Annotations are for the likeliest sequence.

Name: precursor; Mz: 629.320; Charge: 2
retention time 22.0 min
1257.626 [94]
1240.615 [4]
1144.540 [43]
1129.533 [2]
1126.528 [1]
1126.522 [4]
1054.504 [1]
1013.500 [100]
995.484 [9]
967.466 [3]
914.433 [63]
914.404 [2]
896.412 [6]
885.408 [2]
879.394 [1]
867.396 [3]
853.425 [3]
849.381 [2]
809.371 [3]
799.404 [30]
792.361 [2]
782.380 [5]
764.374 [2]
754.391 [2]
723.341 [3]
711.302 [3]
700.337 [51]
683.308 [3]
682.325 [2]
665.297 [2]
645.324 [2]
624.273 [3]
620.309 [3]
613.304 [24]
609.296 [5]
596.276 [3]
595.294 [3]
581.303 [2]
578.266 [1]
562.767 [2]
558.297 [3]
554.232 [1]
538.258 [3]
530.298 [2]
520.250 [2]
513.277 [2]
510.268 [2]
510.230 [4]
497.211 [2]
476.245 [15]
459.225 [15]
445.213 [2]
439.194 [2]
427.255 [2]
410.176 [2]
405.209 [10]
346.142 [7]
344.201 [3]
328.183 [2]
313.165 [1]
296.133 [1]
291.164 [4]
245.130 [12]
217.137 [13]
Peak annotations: 291.164 (y_3) | 405.209 (y_4) | 476.245 (y_5) | 613.304 (y_6) | 700.337 (y_7) | 799.404 (y_8) | 914.433 (y_9) | 1013.500 (y_10) | 1144.540 (y_11) | 245.130 (b_2) | 344.201 (b_3) | 459.225 (b_4) | 558.297 (b_5) | 645.324 (b_6) | 782.380 (b_7) | 853.425 (b_8) | 967.466 (b_9) | 1054.504 (b_10) | 595.294 (y_6-H2O) | 596.276 (y_6-NH3) | 682.325 (y_7-H2O) | 683.308 (y_7-NH3) | 896.412 (y_9-H2O) | 995.484 (y_10-H2O) | 1126.528 (y_11-H2O) | 764.374 (b_7-H2O) | 217.137 (a_2) | 530.298 (a_5) | 754.391 (a_7) | 620.309 (prec-H2O^2+) | 1257.626 (prec) | 296.133 (internal-SHA) | 346.142 (internal-MVD) | 410.176 (internal-SHAN) | 439.194 (internal-DVSH) | 445.213 (internal-MVDV)
Hits:
- LMVDVSHANSGK [50%]
- IMVDVSHANSGK [50%]
Leucine and isoleucine cannot be told apart here.
Measured neutral mass: 1256.625 Da

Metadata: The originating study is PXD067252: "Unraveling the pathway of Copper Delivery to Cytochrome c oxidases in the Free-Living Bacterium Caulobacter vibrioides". Sample from Caulobacter vibrioides NA1000. The sample: strain: NA1000; material: whole cells. The digest was prepared with trypsin. MS/MS acquired on timsTOF Pro.